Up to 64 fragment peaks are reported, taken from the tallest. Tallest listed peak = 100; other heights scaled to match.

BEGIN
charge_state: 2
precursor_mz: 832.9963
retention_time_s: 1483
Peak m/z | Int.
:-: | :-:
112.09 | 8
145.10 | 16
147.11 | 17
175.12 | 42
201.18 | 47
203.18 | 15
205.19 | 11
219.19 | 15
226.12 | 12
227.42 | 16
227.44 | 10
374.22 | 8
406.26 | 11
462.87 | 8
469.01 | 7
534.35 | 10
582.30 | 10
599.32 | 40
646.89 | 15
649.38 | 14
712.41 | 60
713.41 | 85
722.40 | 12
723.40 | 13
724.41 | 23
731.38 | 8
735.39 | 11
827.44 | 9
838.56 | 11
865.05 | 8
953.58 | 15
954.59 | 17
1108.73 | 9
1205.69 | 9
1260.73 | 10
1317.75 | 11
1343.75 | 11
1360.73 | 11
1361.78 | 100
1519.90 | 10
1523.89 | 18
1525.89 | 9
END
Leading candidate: [+304.2054]-TK[+304.2054]DLPQAQR (99%)
PTMs: an iTRAQ 8-plex tag on the N-terminus and an iTRAQ 8-plex tag on K2; Formula: C58[13C]14H125N21[15N]2O21; Calculated mass: 1663.9831 Da; Residues the ladder does not order: P5-Q6, A7-Q8
Matched peaks: 112.09 [immonium R-NH3], 175.12 [y1], 374.22 [y3], 406.26 [b1], 582.30 [y5-NH3], 599.32 [y5], 712.41 [y6], 827.44 [y7], 838.56 [b2], 953.58 [b3], 954.59 [b3 isotope]

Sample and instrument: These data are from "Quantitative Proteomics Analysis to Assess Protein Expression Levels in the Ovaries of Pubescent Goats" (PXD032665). The sample was prepared from Capra hircus. Enzymatic digestion was performed using trypsin. The spectra were recorded on Q Exactive HF.